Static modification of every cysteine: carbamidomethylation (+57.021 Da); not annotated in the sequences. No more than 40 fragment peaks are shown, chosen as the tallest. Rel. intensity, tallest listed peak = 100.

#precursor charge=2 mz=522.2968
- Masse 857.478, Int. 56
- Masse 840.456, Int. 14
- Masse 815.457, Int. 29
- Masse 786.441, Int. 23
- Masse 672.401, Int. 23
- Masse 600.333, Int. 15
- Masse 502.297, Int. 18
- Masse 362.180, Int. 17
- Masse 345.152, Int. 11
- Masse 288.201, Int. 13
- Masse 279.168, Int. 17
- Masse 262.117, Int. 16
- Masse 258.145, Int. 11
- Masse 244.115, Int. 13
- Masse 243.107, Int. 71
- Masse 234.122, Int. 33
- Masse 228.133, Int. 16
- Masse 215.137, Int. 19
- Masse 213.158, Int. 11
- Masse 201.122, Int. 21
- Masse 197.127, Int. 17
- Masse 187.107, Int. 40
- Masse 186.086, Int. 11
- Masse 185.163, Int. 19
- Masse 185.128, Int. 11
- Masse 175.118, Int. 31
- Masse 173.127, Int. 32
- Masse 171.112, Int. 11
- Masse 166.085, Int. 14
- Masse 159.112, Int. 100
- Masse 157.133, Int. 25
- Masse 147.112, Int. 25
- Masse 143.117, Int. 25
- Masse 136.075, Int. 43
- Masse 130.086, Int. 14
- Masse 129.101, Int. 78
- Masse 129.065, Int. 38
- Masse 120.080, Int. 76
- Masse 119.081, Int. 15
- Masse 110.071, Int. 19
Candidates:
  SVANGIDVIR: 0.99
Monoisotopic mass: 1042.5771 Da | Precursor error: +1.9 ppm | Explained intensity: 37% | Order not shown by the fragments: S1-V2, G5-I6, D7-V8
Ions assigned: 159.112 [a2] | 175.118 [y1] | 187.107 [b2] | 243.107 [int. ANG] | 258.145 [b3] | 288.201 [y2] | 502.297 [y4] | 672.401 [y6] | 786.441 [y7] | 840.456 [y8-NH3] | 857.478 [y8]

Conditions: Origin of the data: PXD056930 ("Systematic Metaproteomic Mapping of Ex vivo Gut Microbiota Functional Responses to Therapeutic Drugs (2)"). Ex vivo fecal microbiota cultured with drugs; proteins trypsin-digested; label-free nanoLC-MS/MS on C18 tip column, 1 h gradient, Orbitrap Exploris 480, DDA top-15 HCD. Experimental condition: organism: human gut metagenome; material: feces (ex vivo cultured gut microbiota). Proteolytic enzyme: trypsin. Setup: Orbitrap Exploris 480, HCD.